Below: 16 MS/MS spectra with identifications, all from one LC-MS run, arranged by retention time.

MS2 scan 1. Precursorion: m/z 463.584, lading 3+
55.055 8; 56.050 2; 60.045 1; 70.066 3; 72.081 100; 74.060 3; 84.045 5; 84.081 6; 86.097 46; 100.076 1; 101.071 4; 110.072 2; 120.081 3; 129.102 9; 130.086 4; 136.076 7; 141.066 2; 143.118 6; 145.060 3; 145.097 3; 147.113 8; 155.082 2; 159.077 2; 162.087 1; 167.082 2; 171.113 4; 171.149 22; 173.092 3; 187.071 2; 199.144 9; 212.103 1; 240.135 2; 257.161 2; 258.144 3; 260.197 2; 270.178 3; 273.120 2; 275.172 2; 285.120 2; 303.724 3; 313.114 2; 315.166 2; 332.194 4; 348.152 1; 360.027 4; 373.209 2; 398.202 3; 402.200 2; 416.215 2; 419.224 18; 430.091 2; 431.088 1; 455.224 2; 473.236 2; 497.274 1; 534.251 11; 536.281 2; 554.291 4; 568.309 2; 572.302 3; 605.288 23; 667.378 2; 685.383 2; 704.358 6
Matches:
#1 VVATGSGLVADSGQK	very high
Peak identities: 60.045 imm(S), 72.081 imm(V), 74.060 y1^2, 84.045 imm(Q-17), 84.081 imm(K-17), 86.097 imm(L/I), 101.071 imm(Q), 129.102 y1-18, 130.086 y1-17, 141.066 TG-18 internal, 143.118 VA-28 internal, 145.060 GS internal, 145.097 AT-28 internal, 147.113 y1, 155.082 AT-18 internal, 159.077 TG internal, 171.113 VA internal, 171.149 a2, 173.092 AT internal, 187.071 AD internal, 199.144 b2, 257.161 y2-18, 258.144 y2-17, 270.178 b3, 273.120 SGQ internal, 275.172 y2, 315.166 y3-17, 332.194 y3, 402.200 y4-17, 419.224 y4, 497.274 b6-18, 534.251 y5, 554.291 b7-18, 572.302 b7, 605.288 y6, 667.378 b8-18, 685.383 b8, 704.358 y7

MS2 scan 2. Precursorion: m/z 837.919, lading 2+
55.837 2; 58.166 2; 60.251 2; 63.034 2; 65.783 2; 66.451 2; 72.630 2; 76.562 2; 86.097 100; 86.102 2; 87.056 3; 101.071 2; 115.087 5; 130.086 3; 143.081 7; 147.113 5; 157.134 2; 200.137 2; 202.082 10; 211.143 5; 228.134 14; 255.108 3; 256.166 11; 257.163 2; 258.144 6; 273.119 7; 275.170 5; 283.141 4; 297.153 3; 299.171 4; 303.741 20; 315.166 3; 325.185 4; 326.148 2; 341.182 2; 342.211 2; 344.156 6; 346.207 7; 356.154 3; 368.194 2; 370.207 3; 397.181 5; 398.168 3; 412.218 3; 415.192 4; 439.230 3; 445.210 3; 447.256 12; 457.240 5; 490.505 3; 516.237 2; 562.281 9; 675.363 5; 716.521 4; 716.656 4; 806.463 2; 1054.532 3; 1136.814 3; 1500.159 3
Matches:
#1 AAINSATNAADIDTAQK	very high
Peak identities: 86.097 imm(L/I), 87.056 imm(N), 101.071 imm(Q), 115.087 a2, 130.086 y1-17, 143.081 b2, 147.113 y1, 200.137 IN-28 internal, 202.082 NS internal, 228.134 IN internal, 255.108 NSA-18 internal, 256.166 b3, 257.163 y2-18, 258.144 y2-17, 273.119 NSA internal, 275.170 y2, 297.153 INS-18 internal, 299.171 AIN internal, 315.166 INS internal, 342.211 a4, 346.207 y3, 370.207 b4, 439.230 b5-18, 447.256 y4, 457.240 b5, 562.281 y5, 675.363 y6

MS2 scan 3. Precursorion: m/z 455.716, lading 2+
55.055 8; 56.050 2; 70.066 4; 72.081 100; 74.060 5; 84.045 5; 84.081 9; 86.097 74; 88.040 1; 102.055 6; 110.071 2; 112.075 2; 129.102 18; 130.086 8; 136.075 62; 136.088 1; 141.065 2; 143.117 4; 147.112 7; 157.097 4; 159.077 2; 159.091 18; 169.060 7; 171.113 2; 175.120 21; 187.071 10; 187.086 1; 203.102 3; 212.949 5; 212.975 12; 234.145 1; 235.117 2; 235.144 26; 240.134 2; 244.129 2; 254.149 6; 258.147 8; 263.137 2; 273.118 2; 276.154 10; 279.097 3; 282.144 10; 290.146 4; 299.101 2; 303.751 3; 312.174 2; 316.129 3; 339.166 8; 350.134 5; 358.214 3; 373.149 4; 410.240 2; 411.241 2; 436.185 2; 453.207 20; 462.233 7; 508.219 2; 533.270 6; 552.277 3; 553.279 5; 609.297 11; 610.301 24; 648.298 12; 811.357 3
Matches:
#1 VYDAWEK	high
Peak identities: 72.081 imm(V), 84.045 imm(E-18), 84.081 imm(K-17), 88.040 imm(D), 102.055 imm(E), 129.102 y1-18, 130.086 y1-17, 136.075 imm(Y), 147.112 y1, 159.077 DA-28 internal, 159.091 imm(W), 187.071 DA internal, 235.144 a2, 258.147 y2-18, 263.137 b2, 276.154 y2, 279.097 YD internal, 316.129 WE internal, 350.134 YDA internal, 373.149 DAW internal, 462.233 y3, 533.270 y4, 648.298 y5, 811.357 y6

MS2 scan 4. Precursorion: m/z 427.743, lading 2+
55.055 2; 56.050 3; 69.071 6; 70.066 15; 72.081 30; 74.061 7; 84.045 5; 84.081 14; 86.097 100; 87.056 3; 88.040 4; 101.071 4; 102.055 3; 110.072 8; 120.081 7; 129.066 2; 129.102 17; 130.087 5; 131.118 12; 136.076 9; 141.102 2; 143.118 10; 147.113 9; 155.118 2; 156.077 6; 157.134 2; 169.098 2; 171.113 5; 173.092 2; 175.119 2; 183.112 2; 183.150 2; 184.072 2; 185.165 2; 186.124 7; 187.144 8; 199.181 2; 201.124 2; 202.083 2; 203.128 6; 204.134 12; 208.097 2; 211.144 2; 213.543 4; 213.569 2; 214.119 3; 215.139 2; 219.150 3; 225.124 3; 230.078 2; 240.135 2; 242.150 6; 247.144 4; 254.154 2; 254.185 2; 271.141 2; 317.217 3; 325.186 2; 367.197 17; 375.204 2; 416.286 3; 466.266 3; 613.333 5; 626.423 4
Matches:
#1 IQFVYGK	very high
Peak identities: 72.081 imm(V), 84.045 imm(Q-17), 84.081 imm(K-17), 86.097 imm(L/I), 101.071 imm(Q), 120.081 imm(F), 129.102 y1-18, 130.087 y1-17, 136.076 imm(Y), 147.113 y1, 186.124 y2-18, 204.134 y2, 219.150 FV-28 internal, 225.124 b2-17, 242.150 b2, 247.144 FV internal, 367.197 y3, 375.204 QFV internal, 466.266 y4, 613.333 y5

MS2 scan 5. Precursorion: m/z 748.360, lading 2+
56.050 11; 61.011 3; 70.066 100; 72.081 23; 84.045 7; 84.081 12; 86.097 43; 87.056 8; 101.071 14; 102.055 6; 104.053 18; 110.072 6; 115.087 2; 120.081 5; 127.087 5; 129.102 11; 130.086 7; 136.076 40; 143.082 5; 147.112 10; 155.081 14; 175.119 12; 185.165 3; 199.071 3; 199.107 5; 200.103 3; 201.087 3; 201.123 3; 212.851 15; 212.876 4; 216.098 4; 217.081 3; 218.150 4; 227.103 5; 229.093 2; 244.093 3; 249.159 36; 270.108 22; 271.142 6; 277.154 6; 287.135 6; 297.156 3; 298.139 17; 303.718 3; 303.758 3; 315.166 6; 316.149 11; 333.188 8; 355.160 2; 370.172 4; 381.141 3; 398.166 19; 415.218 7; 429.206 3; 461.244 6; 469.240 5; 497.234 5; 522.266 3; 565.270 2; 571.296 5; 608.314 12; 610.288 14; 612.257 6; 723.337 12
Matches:
#1 LYPGDQVDFQGTR	very high
Peak identities: 70.066 imm(P), 72.081 imm(V), 84.045 imm(Q-17), 86.097 imm(L/I), 101.071 imm(Q), 120.081 imm(F), 127.087 PG-28 internal, 136.076 imm(Y), 155.081 PG internal, 175.119 y1, 216.098 DQ-28 internal, 244.093 DQ internal, 249.159 a2, 270.108 PGD internal, 277.154 b2, 287.135 QGT internal, 333.188 y3, 398.166 PGDQ internal, 461.244 y4, 497.234 PGDQV internal, 608.314 y5, 610.288 y11^2, 723.337 y6

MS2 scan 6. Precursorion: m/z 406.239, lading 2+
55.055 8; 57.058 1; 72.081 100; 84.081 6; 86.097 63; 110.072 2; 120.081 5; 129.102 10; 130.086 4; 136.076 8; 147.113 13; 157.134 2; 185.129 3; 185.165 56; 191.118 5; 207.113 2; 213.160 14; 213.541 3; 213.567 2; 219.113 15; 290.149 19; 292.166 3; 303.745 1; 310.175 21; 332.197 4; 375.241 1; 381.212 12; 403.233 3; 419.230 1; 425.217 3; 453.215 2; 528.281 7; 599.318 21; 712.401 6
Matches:
#1 VLAFAYK	very high
Peak identities: 72.081 imm(V), 84.081 imm(K-17), 86.097 imm(L/I), 120.081 imm(F), 129.102 y1-18, 130.086 y1-17, 136.076 imm(Y), 147.113 y1, 157.134 LA-28 internal, 185.129 LA internal, 185.165 a2, 191.118 AF-28 internal, 213.160 b2, 219.113 AF internal, 290.149 AFA internal, 292.166 y2-18, 310.175 y2, 332.197 LAF internal, 381.212 y3, 403.233 LAFA internal, 453.215 AFAY internal, 528.281 y4, 599.318 y5, 712.401 y6

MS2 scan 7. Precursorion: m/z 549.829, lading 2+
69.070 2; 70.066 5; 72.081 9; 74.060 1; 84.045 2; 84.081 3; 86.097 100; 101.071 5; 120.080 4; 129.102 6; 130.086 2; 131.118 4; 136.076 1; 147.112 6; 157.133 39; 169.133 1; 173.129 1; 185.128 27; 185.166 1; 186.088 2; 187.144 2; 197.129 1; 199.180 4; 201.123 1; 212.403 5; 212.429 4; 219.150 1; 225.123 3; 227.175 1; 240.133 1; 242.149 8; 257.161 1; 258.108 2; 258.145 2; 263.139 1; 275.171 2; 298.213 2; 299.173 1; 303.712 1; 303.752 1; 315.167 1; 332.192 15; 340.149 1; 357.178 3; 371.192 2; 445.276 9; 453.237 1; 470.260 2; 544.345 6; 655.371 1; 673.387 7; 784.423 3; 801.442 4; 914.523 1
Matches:
#1 ALIQEVIGQK	very high
Peak identities: 72.081 imm(V), 84.045 imm(E-18), 84.081 imm(K-17), 86.097 imm(L/I), 101.071 imm(Q), 129.102 y1-18, 130.086 y1-17, 147.112 y1, 157.133 a2, 185.128 b2, 186.088 GQ internal, 199.180 LI-28 internal, 227.175 LI internal, 242.149 IQ internal, 257.161 y2-18, 258.108 QE internal, 258.145 y2-17, 275.171 y2, 298.213 b3, 299.173 IGQ internal, 315.167 y3-17, 332.192 y3, 357.178 QEV internal, 371.192 IQE internal, 445.276 y4, 470.260 IQEV internal, 544.345 y5, 655.371 y6-18, 673.387 y6, 784.423 y7-17, 801.442 y7, 914.523 y8

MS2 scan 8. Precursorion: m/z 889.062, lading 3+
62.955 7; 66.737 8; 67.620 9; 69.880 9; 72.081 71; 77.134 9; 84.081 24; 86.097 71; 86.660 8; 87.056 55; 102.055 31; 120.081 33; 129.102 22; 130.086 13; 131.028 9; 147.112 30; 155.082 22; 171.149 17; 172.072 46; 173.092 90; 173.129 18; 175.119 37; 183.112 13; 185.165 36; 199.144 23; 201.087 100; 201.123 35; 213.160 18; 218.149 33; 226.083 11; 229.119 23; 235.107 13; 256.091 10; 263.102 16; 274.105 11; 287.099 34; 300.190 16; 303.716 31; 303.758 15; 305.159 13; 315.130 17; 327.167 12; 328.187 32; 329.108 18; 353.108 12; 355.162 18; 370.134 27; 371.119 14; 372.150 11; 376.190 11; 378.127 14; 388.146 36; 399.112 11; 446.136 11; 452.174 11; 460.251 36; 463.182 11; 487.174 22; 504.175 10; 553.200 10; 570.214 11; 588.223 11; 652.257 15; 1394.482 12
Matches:
#1 AENGDTVVIDFDGSVDGDHFDGGQAK	high
Peak identities: 72.081 imm(V), 84.081 imm(K-17), 86.097 imm(L/I), 87.056 imm(N), 102.055 imm(E), 120.081 imm(F), 129.102 y1-18, 130.086 y1-17, 147.112 y1, 173.092 a2, 201.087 b2, 201.123 y2-17, 218.149 y2, 256.091 GDT-18 internal, 274.105 GDT internal, 287.099 NGD internal, 300.190 TVV internal, 315.130 b3, 328.187 VID internal, 372.150 b4, 378.127 DFD internal, 388.146 NGDT internal, 460.251 y5, 487.174 b5, 570.214 b6-18, 588.223 b6

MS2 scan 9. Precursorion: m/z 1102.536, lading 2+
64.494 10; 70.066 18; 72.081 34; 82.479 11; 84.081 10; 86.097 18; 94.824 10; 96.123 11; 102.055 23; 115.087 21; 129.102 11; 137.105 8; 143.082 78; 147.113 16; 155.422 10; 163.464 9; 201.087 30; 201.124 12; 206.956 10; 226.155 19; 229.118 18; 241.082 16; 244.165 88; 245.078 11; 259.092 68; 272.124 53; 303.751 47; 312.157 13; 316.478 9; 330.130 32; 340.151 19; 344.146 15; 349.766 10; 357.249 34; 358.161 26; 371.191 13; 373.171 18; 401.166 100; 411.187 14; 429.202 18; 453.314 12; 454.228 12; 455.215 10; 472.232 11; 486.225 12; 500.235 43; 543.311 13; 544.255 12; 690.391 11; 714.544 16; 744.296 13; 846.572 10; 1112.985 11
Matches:
#1 AAEEVEDVDLTQVDFADLPK	very high
Peak identities: 70.066 imm(P), 72.081 imm(V), 84.081 imm(K-17), 86.097 imm(L/I), 102.055 imm(E), 115.087 a2, 129.102 y1-18, 143.082 b2, 147.113 y1, 201.087 AE internal, 201.124 EV-28 internal, 226.155 y2-18, 229.118 EV internal, 241.082 EE-18 internal, 244.165 y2, 245.078 ED internal, 259.092 EE internal, 272.124 b3, 330.130 AEE internal, 340.151 EEV-18 internal, 344.146 VED internal, 357.249 y3, 358.161 EEV internal, 373.171 a4, 401.166 b4, 500.235 b5, 543.311 y5, 744.296 b7

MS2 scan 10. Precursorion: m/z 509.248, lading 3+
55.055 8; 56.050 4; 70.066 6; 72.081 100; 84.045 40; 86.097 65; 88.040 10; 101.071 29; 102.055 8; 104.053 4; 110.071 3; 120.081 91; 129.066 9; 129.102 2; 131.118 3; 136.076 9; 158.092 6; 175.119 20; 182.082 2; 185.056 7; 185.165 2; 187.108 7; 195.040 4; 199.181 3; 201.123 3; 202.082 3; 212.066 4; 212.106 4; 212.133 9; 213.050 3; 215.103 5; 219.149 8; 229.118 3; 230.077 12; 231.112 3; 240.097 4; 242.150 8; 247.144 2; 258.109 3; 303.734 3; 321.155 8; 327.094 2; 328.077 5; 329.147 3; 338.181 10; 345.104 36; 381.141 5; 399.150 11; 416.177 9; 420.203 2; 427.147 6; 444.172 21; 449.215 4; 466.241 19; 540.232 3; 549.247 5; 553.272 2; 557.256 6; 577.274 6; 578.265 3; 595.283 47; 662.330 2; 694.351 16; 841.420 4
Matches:
#1 DNDVLQFVEQYR	very high
Peak identities: 72.081 imm(V), 84.045 imm(E-18), 86.097 imm(L/I), 88.040 a1, 101.071 imm(Q), 102.055 imm(E), 120.081 imm(F), 136.076 imm(Y), 158.092 y1-17, 175.119 y1, 187.108 DV-28 internal, 201.123 VE-28 internal, 202.082 a2, 212.066 b2-18, 213.050 b2-17, 215.103 DV internal, 219.149 FV-28 internal, 229.118 VE internal, 230.077 b2, 240.097 EQ-18 internal, 242.150 LQ internal, 247.144 FV internal, 258.109 EQ internal, 321.155 y2-17, 327.094 b3-18, 328.077 b3-17, 329.147 NDV internal, 338.181 y2, 345.104 b3, 416.177 a4, 427.147 b4-17, 444.172 b4, 449.215 y3-17, 466.241 y3, 540.232 b5-17, 557.256 b5, 577.274 y4-18, 595.283 y4, 694.351 y5, 841.420 y6

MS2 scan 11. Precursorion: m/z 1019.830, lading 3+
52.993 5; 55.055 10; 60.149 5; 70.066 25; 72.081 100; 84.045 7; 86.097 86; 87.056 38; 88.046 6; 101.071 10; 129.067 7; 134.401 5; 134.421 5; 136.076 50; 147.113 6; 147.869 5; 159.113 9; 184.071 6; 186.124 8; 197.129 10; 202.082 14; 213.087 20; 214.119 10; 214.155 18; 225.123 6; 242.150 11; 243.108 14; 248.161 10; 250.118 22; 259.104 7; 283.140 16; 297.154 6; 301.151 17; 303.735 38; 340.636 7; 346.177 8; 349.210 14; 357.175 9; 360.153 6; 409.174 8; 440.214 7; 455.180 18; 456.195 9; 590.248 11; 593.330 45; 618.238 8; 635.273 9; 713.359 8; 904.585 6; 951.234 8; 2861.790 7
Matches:
#1 QLDDYLTSGNIVNSVNYPDINEPFTTK	high
Peak identities: 70.066 imm(P), 72.081 imm(V), 84.045 imm(E-18), 86.097 imm(L/I), 87.056 imm(N), 101.071 a1, 136.076 imm(Y), 147.113 y1, 184.071 NS-18 internal, 186.124 VN-28 internal, 202.082 NS internal, 213.087 PD internal, 214.119 VN internal, 214.155 a2, 225.123 b2-17, 242.150 b2, 248.161 y2, 259.104 SGN internal, 283.140 VNS-18 internal, 301.151 VNS internal, 346.177 PFT internal, 349.210 y3, 357.175 b3, 360.153 TSGN internal, 440.214 PDIN internal, 455.180 b4-17, 593.330 y5, 618.238 b5-17, 635.273 b5

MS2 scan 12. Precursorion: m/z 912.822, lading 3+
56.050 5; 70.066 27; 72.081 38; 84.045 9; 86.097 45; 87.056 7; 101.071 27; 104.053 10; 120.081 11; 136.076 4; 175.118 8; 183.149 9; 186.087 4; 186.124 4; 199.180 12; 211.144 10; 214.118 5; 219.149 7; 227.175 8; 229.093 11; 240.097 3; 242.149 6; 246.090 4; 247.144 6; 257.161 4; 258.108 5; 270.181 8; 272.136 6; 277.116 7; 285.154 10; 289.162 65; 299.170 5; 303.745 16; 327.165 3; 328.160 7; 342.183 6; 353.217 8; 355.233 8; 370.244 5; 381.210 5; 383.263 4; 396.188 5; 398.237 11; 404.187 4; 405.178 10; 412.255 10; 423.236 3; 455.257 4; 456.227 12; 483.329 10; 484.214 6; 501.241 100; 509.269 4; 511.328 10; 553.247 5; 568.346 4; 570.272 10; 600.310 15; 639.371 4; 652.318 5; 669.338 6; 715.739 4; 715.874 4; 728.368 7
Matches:
#1 LLQGVGAGVGLPLMNNVVFEQVPDNR	high
Peak identities: 70.066 imm(P), 72.081 imm(V), 84.045 imm(E-18), 86.097 imm(L/I), 87.056 imm(N), 101.071 imm(Q), 104.053 imm(M), 120.081 imm(F), 175.118 y1, 183.149 LP-28 internal, 186.087 QG internal, 186.124 NV-28 internal, 199.180 a2, 211.144 LP internal, 214.118 NV internal, 219.149 VF-28 internal, 227.175 b2, 229.093 NN internal, 240.097 EQ-18 internal, 242.149 LQ internal, 246.090 MN internal, 247.144 VF internal, 258.108 EQ internal, 270.181 VGL internal, 272.136 y2-17, 277.116 FE internal, 285.154 QGV internal, 289.162 y2, 299.170 LQG internal, 328.160 NNV internal, 342.183 PLM internal, 355.233 b3, 398.237 LQGV internal, 404.187 y3, 405.178 FEQ internal, 412.255 b4, 456.227 PLMN internal, 483.329 a5, 484.214 y4-17, 501.241 y4, 511.328 b5, 568.346 b6, 570.272 PLMNN internal, 600.310 y5, 669.338 PLMNNV internal, 728.368 y6

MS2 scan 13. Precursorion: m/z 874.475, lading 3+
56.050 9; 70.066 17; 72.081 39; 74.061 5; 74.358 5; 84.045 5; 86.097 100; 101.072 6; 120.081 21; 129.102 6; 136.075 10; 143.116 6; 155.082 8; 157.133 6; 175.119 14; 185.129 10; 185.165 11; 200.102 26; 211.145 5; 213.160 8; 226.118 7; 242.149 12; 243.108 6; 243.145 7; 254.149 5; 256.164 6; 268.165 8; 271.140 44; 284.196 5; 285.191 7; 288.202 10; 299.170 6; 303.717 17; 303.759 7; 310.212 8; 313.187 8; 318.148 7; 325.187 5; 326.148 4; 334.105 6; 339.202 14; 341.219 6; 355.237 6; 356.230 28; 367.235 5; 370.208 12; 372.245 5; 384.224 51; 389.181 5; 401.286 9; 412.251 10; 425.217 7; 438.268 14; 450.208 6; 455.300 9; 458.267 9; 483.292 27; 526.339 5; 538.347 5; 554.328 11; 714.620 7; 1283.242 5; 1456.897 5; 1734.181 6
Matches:
#1 AGAALVIAGIM(+15.99)ADGQTVIENATHILR	high
Peak identities: 72.081 imm(V), 74.061 imm(T), 84.045 imm(E-18), 86.097 imm(L/I), 101.072 a2, 157.133 AL-28 internal, 175.119 y1, 185.129 AL internal, 185.165 LV-28 internal, 200.102 b3, 213.160 LV internal, 242.149 IAG internal, 243.145 a4, 256.164 AAL internal, 271.140 b4, 284.196 ALV internal, 288.202 y2, 313.187 GAAL internal, 318.148 GIM(+15.99) internal, 334.105 M(+15.99)AD internal, 341.219 VIAG internal, 355.237 AALV internal, 356.230 a5, 384.224 b5, 401.286 y3, 455.300 a6, 483.292 b6, 538.347 y4

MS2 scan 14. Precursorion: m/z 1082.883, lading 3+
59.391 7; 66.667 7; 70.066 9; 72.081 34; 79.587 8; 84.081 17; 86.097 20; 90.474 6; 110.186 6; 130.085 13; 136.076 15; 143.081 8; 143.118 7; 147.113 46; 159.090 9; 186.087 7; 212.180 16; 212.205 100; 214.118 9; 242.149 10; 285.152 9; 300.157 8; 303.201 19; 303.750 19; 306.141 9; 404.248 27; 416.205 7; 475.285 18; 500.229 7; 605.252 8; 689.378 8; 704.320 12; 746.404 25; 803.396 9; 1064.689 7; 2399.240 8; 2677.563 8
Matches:
#1 AAVEEGFVAGGGTALVNAMAAAAAVEATGDVATGVK	high
Peak identities: 72.081 imm(V), 84.081 imm(K-17), 86.097 imm(L/I), 130.085 y1-17, 143.081 b2, 147.113 y1, 186.087 NA internal, 214.118 VN internal, 242.149 b3, 285.152 VNA internal, 303.201 y3, 404.248 y4, 475.285 y5, 500.229 b5, 689.378 y7, 704.320 b7, 746.404 y8, 803.396 b8

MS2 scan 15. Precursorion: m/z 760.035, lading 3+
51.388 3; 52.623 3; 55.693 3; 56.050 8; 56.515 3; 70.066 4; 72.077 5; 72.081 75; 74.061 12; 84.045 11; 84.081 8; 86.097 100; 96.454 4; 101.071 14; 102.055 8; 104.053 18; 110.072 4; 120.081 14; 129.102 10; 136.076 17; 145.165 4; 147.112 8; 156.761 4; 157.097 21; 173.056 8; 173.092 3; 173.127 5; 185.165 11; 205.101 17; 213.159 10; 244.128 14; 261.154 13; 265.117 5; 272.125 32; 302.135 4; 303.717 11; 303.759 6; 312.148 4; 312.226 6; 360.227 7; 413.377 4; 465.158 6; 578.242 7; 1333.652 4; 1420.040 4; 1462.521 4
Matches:
#1 DGVISDFDITEAMLTYFVNK	high
Peak identities: 72.081 imm(V), 74.061 y1^2, 84.045 imm(E-18), 84.081 imm(K-17), 86.097 imm(L/I), 102.055 imm(E), 104.053 imm(M), 120.081 imm(F), 129.102 y1-18, 136.076 imm(Y), 147.112 y1, 157.097 GV internal, 173.056 b2, 185.165 VI-28 internal, 213.159 VI internal, 244.128 a3, 261.154 y2, 265.117 TY internal, 272.125 b3, 302.135 TEA internal, 360.227 y3, 465.158 SDFD internal

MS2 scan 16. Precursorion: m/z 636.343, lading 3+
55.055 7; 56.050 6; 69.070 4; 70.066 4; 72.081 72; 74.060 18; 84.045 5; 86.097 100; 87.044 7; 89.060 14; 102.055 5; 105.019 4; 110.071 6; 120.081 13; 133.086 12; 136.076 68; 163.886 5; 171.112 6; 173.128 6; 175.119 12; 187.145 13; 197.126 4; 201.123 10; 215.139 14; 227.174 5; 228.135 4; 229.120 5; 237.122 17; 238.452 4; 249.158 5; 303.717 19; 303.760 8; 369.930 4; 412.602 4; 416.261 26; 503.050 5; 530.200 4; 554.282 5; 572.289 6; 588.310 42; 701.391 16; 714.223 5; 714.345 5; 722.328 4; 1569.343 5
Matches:
#1 LTVEEIGTVTYIGDGIAR	high
Peak identities: 72.081 imm(V), 74.060 imm(T), 84.045 imm(E-18), 86.097 imm(L/I), 102.055 imm(E), 136.076 imm(Y), 171.112 IG internal, 173.128 TV-28 internal, 175.119 y1, 187.145 a2, 197.126 b2-18, 201.123 TV internal, 215.139 b2, 229.120 VE internal, 416.261 y4, 554.282 b5-18, 572.289 b5, 588.310 y6, 701.391 y7

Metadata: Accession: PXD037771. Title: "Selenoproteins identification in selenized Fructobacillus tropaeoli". The sample analysed here came from Fructobacillus tropaeoli. Cell-free extract separated by SEC (Superdex 200) with ICP-MS detection of Se; main peak collected, reduced (DTT), alkylated (iodoacetamide), trypsin digested on filter; nanoLC C18 90 min gradient, Q Exactive HF MS/MS. Experimental condition: strain: CRL 2034; material: cell-free extract; medium: MRSf; time: 24 h growth; extract: size-exclusion chromatography selenium peak fraction, trypsin digest. Digest: trypsin. The instrument was Q Exactive HF, and the fragmentation method was HCD.